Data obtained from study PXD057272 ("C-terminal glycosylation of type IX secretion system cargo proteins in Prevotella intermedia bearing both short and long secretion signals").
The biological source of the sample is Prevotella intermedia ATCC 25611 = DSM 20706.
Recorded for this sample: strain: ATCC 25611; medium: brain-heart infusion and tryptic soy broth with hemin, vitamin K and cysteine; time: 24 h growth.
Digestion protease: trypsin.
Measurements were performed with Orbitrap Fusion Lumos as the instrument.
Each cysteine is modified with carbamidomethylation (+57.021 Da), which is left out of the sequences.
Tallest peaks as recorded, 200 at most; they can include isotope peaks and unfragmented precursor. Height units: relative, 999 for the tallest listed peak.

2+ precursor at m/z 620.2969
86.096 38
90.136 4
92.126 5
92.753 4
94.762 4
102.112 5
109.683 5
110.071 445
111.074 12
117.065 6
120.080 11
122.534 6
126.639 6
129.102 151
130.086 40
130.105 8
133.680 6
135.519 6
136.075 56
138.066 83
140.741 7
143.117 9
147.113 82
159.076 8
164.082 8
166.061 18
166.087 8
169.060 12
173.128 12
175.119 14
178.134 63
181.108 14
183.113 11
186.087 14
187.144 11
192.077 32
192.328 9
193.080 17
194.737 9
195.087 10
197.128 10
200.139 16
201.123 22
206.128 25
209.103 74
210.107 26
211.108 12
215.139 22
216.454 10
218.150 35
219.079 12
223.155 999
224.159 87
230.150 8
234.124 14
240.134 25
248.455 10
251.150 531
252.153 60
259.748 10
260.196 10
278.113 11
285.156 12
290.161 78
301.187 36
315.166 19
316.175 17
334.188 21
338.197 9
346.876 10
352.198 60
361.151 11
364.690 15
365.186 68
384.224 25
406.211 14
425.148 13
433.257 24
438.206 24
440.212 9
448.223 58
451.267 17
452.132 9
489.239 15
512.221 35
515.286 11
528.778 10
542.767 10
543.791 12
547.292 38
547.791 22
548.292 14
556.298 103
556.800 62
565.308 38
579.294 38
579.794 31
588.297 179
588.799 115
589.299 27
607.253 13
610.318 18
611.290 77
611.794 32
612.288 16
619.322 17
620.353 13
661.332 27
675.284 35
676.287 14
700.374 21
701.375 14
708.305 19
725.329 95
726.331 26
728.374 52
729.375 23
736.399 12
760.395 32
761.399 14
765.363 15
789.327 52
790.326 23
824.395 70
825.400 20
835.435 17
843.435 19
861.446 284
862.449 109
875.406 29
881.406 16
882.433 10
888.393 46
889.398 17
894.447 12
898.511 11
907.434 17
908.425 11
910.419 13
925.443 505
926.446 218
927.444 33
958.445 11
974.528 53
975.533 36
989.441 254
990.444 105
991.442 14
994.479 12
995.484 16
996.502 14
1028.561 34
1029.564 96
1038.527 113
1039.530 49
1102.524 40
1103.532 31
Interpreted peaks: 147.113 [y1 +K] | 218.150 [y2 +A] | 365.186 [y3 +M[Oxidation]] | 512.221 [y4 +M[Oxidation]] | 675.284 [y5 +Y] | 789.327 [y6 +N] | 888.393 [y7 +V] | 989.441 [y8 +T] | 1102.524 [y9 +I] | 251.150 [b2 +HI] | 352.198 [b3 +T] | 451.267 [b4 +V] | 565.308 [b5 +N] | 728.374 [b6 +Y] | 364.690 [b6++] | 875.406 [b7 +M[Oxidation]] | 438.206 [b7++] | 129.102 [y1-H2O] | 130.086 [y1-NH3] | 200.139 [y2-H2O] | 201.123 [y2-NH3] | 301.187 [y3-CH4SO] | 448.223 [y4-CH4SO] | 725.329 [y6-CH4SO] | 824.395 [y7-CH4SO] | 925.443 [y8-CH4SO] | 1038.527 [y9-CH4SO] | 542.767 [y9-H2O++] | 334.188 [b3-H2O] | 433.257 [b4-H2O] | 958.445 [b8-CH4SO] | 223.155 [a2] | 700.374 [a6] | 588.297 [parent-CH4SO++] | 611.290 [parent-H2O++] | 187.144 [IT-CO internal] | 197.128 [IT-H2O internal] | 215.139 [IT internal] | 219.079 [M[Oxidation]A internal] | 278.113 [NY internal] | 315.166 [TVN internal] | 425.148 [NYM[Oxidation] internal] | 86.096 [Imm-L/I] | 110.071 [Imm-H] | 136.075 [Imm-Y] | 111.074 [Imm-H isotope] | 130.105 [y1-H2O isotope] | 224.159 [a2 isotope] | 252.153 [b2 isotope] | 588.799 [parent-CH4SO++ isotope] | 589.299 [parent-CH4SO++ 2nd isotope] | 611.794 [parent-H2O++ isotope] | 676.287 [y5 isotope] | 701.375 [a6 isotope] | 726.331 [y6-CH4SO isotope] | 729.375 [b6 isotope] | 790.326 [y6 isotope] | 825.400 [y7-CH4SO isotope] | 889.398 [y7 isotope] | 926.446 [y8-CH4SO isotope] | 927.444 [y8-CH4SO 2nd isotope] | 990.444 [y8 isotope] | 991.442 [y8 2nd isotope] | 1039.530 [y9-CH4SO isotope] | 1103.532 [y9 isotope]
Proposed sequence: HITVNYM[Oxidation]M[Oxidation]AK
P(correct): 0.99
Mods: oxidation on M7 and oxidation on M8 | Molecular formula: C53H86N14O16S2 | Mass error: +0.4 ppm | Explained intensity: 71% | Source protein: Tyrosine--tRNA ligase (tyrS, A0A2D3LHY2) | Location: 142-151 | Species: Prevotella intermedia | Observed mass: 1238.579 Da | Order not fixed by the main ion series: none